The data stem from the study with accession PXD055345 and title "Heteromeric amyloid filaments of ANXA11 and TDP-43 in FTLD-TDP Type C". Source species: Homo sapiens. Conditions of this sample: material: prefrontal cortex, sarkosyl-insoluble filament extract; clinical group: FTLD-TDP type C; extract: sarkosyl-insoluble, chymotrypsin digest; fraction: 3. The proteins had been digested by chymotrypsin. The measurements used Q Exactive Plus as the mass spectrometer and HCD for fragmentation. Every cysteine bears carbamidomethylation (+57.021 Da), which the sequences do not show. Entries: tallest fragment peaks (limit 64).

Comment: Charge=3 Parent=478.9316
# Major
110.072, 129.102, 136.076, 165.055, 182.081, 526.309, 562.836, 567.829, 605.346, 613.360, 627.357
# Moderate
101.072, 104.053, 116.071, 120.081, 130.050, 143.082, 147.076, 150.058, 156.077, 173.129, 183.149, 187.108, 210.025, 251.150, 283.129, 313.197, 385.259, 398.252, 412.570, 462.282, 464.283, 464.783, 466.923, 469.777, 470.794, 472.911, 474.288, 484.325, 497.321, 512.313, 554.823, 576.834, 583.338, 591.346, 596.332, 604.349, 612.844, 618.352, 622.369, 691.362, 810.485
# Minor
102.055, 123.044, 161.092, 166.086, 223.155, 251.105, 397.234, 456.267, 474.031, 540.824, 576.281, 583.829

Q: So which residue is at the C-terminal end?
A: Y = tyrosine.

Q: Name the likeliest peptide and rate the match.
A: RLQVAARAGQTTY
Probability: 0.99
Other contenders: none in contention

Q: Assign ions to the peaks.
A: y1 = 182.081, y2 = 283.129, b3 = 398.252, b4 = 497.321, b9 2+ = 462.282, b10 2+ = 526.309, b11 2+ = 576.834, b12 2+ = 627.357, b6-NH3 = 622.369, b11-H2O 2+ = 567.829, b12-H2O 2+ = 618.352, imm(Q) = 101.072, imm(Y) = 136.076

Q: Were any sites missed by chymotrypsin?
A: After L2; 1 in total.